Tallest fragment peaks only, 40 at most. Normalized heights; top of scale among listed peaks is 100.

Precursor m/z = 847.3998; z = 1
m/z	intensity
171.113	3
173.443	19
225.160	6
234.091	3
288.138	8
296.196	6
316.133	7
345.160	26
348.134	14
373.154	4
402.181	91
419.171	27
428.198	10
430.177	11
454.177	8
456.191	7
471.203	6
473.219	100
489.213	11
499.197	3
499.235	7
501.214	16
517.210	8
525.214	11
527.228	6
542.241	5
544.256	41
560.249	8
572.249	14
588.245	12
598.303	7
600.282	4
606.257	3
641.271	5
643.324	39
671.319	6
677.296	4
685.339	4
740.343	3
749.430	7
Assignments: 606.257 is y7 | 345.160 is b3 | 402.181 is b4 | 473.219 is b5 | 544.256 is b6 | 171.113 is y2-H2O | 588.245 is y7-H2O | 456.191 is b5-NH3 | 527.228 is b6-NH3 | 641.271 is b7-H2O
Best hit: QICGAADGI, 90%
PTMs: none; Formula: C34H58N10O13S; Explained intensity: 51%; Backbone bonds with an ion: 5 of 8; Protein: Upstream-binding protein 1 (UBP1, Q9NZI7); Position in protein: 407-415; Precursor neutral mass: 846.393 Da; Order not fixed by the main ion series: Q1-I2, D7-I9

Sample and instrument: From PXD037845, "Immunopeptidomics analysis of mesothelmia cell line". Species of origin: Homo sapiens. The workflow contained no protease digestion step. Analysis was carried out on Orbitrap Fusion.